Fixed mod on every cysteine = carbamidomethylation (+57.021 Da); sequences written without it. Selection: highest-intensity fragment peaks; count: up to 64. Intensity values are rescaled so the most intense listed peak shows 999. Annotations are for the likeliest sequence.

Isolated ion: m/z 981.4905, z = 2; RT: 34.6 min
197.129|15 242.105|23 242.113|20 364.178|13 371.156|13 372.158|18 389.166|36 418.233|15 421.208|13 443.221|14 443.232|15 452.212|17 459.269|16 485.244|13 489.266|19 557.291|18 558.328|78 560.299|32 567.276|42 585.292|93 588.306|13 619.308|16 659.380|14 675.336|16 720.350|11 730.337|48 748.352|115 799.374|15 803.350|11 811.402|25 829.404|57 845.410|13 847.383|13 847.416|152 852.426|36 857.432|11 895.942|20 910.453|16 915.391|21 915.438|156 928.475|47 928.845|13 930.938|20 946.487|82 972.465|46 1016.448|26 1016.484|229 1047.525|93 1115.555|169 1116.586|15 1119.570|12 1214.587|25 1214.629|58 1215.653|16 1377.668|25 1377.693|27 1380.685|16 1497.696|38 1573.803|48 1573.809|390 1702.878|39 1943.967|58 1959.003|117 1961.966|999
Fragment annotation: 418.233 y4 | 489.266 y5 +A | 560.299 y6 +A | 915.438 y9 +PEE | 1016.484 y10 +T | 1115.555 y11 +V | 1214.629 y12 +V | 1377.693 y13 +Y | 1573.809 y15 +PV | 1702.878 y16 +E | 389.166 b4 | 585.292 b6 +PV | 748.352 b7 +Y | 847.416 b8 +V | 946.487 b9 +V | 1047.525 b10 +T | 242.113 b3-H2O | 371.156 b4-H2O | 567.276 b6-H2O | 730.337 b7-H2O | 829.404 b8-H2O | 928.475 b9-H2O | 557.291 a6 | 720.350 a7 | 972.465 precursor-H2O^2 | 1961.966 precursor | 197.129 int. PV | 558.328 int. PVYVV | 659.380 int. PVYVVT
Leading candidate: TASEPVYVVTPEEAAAAEK
Conf.: confident
Mods: none | Molecular formula: C86H136N20O32 | Error: +1.8 ppm | Matched intensity: 80% | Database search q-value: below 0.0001 | Protein: Membrane alanine aminopeptidase (CCNA_01202, A0A0H3C5Y0) | Taxon: Caulobacter vibrioides | Order not shown by the fragments: T1-S3, P5-V6, P11-E13, A16-K19

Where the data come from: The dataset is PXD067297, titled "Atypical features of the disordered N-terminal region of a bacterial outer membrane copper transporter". Organism(s): Caulobacter vibrioides NA1000. Experimental condition: strain: NA1000; medium: PYE. The digestion used trypsin. MS/MS acquired on timsTOF Pro.